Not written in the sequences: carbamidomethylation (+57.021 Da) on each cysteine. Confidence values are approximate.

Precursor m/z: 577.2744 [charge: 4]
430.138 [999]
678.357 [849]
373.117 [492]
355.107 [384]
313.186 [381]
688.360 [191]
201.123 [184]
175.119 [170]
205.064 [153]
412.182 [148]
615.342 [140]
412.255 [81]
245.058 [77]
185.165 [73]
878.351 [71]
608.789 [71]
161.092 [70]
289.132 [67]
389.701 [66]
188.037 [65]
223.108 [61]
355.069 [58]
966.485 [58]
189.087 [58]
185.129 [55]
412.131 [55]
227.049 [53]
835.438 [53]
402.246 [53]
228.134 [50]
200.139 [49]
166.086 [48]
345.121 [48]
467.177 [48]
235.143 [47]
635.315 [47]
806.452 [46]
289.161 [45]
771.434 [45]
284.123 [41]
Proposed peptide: TSYDPGEQIVYSCKPGYVSR
Match confidence: 0.90
PTMs: only the fixed ones
Monoisotopic mass: 2305.0685 Da
Share of listed intensity explained: 28%
Cleavages seen: 8 of 19
Measured neutral mass: 2305.068 Da
Peak annotations:
mz,ion
161.092,a(2)
175.119,y(1)
189.087,b(2)
284.123,internal PGE
412.182,internal PGEQ
467.177,b(4)
608.789,y(10)++
678.357,y(6)
806.452,y(7)
878.351,b(8)
966.485,y(8)

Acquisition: Proteolysis: trypsin. Which instrument? Q Exactive Plus.